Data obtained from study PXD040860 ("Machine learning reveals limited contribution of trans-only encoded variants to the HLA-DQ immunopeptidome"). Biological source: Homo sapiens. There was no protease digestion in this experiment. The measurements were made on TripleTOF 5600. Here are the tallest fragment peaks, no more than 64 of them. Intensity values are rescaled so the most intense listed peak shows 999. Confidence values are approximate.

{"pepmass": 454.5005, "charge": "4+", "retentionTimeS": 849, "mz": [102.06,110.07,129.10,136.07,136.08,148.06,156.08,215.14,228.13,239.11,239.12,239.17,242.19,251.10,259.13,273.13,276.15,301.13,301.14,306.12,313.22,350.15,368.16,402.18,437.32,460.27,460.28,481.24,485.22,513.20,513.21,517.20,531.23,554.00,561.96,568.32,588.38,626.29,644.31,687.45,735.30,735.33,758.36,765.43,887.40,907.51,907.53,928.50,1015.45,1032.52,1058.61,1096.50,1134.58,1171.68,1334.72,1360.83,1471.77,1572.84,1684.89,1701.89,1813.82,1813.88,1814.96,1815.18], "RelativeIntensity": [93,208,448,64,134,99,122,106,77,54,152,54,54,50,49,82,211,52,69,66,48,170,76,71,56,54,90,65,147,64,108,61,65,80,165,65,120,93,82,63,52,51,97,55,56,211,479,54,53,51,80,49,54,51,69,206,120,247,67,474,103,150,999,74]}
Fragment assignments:
ion	m/z
Imm-H	110.07
Imm-Y	136.07
y1	148.06
a2	215.14
y2-NH3	259.13
y2	276.15
int KAI	313.22
int ETH-H2O	350.15
int ETH	368.16
int THY	402.18
y4	460.28
b4	481.24
int ETHY	531.23
y5	588.38
b5-H2O	626.29
b5	644.31
y6	687.45
y9	1058.61
y10	1171.68
y11	1334.72
y12	1471.77
y13	1572.84
y14-NH3	1684.89
y14	1701.89
prec	1814.96
Shortlist:
1. IETHYLNEQVKAIKE | 99%
Modifications: none
Elemental formula: C81H131N21O26
Calculated mass: 1813.9574 Da
Error: +8.5 ppm
Share of listed intensity explained: 48%
Protein's organism: Homo sapiens
Precursor neutral mass: 1813.973 Da
Residues whose order the peaks leave open: N7-Q9, A12-I13